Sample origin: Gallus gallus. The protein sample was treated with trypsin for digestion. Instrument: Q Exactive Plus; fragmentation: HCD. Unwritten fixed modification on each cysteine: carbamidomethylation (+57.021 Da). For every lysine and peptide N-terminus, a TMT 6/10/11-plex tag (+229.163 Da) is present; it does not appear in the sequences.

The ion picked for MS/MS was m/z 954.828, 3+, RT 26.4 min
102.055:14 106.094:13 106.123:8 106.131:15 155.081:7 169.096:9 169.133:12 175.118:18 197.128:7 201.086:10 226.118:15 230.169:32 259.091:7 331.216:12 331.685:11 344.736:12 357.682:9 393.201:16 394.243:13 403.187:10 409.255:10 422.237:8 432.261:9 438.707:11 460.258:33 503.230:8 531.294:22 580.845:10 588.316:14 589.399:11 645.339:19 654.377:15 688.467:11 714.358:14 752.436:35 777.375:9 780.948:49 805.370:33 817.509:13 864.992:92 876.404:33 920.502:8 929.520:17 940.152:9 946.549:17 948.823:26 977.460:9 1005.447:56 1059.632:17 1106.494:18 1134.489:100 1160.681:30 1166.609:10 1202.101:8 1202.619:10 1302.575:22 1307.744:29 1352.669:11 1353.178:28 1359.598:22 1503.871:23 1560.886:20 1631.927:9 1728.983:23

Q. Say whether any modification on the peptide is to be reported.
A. No modifications to list.

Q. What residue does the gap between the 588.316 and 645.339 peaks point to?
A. A gap of 57.023 fits glycine (G), residue mass 57.021.

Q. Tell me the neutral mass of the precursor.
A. 2861.462 Da, where the mass equals 3 times (m/z − 1.00728).

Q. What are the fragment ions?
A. 102.055 E immonium, 155.081 int. GP, 169.096 int. PA, 169.133 int. PV-28, 175.118 y1, 197.128 int. PV, 201.086 int. EA, 226.118 int. PAG, 230.169 cleaved tag, 259.091 int. EE, 331.216 b1, 344.736 y4(2+), 409.255 y5(2+), 422.237 int. PAGPV, 432.261 a2, 460.258 b2, 531.294 b3, 580.845 y8(2+), 588.316 b4, 589.399 y3, 645.339 b5, 654.377 y9(2+), 688.467 y4, 752.436 y11(2+), 777.375 a6, 780.948 y12(2+), 805.370 b6, 817.509 y5, 864.992 y14(2+), 876.404 b7, 920.502 y15-18(2+), 929.520 y15(2+), 946.549 y6, 948.823 parent-18(3+), 1005.447 b8, 1059.632 y7, 1106.494 a9, 1134.489 b9, 1160.681 y8, 1202.101 y21(2+), 1302.575 b11, 1307.744 y9, 1359.598 b12, 1503.871 y11, 1560.886 y12, 1631.927 y13, 1728.983 y14

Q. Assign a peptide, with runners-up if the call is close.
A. TEAGGCAEEPAGPVFTLEEVGKR (high)

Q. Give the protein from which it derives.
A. Cytochrome b5 type B (CYB5B, A0A8V0XSW8), residues 7 to 29.

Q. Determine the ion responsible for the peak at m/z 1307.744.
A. That peak, m/z 1307.744, is y9: the last 9 residues (FTLEEVGKR), charge 1+.